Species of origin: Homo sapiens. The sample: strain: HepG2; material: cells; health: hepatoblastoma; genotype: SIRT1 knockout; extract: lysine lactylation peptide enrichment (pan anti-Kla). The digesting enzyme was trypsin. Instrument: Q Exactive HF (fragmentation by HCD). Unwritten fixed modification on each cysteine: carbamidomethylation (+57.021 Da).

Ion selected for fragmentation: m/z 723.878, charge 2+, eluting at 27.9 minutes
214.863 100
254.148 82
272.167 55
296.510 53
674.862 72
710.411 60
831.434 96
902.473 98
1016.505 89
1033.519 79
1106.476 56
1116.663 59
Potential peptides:
1) VTAAAMAGNK[Lactyl]STPR - 0.35
Measured neutral mass: 1445.741 Da
Assigned peaks:
214.863 100 n/a
254.148 82 b3-H2O
272.167 55 y2
296.510 53 n/a
674.862 72 n/a
710.411 60 n/a
831.434 96 y7
902.473 98 y8
1016.505 89 n/a
1033.519 79 y9
1106.476 56 n/a
1116.663 59 n/a